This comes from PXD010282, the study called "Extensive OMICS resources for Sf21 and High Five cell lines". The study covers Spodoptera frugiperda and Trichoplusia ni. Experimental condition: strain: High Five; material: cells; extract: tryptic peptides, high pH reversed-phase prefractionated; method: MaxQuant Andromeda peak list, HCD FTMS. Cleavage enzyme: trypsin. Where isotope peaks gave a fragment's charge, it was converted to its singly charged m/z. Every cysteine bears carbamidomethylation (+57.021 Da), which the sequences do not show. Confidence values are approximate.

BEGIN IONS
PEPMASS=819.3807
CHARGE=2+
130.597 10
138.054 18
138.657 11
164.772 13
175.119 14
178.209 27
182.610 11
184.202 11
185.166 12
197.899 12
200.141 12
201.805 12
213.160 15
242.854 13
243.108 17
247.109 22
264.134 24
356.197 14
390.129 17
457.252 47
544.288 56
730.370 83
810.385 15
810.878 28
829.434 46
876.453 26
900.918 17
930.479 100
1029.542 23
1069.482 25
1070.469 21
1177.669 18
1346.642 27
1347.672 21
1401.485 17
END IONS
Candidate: QYDSDVTVWSPQGR
Estimated confidence: 99%
Other contenders: none close
Theoretical neutral mass: 1636.7481 Da
Precursor mass error: -0.8 ppm
Bond coverage: 8 of 13
Peptide ends: one end was not made by the enzyme
Peak assignments:
mz,ion
175.119,y1
264.134,a2
390.129,b3-NH3
457.252,y4
544.288,y5
730.370,y6
810.385,p-H2O++
810.878,p-NH3++
829.434,y7
930.479,y8
1029.542,y9
1346.642,y12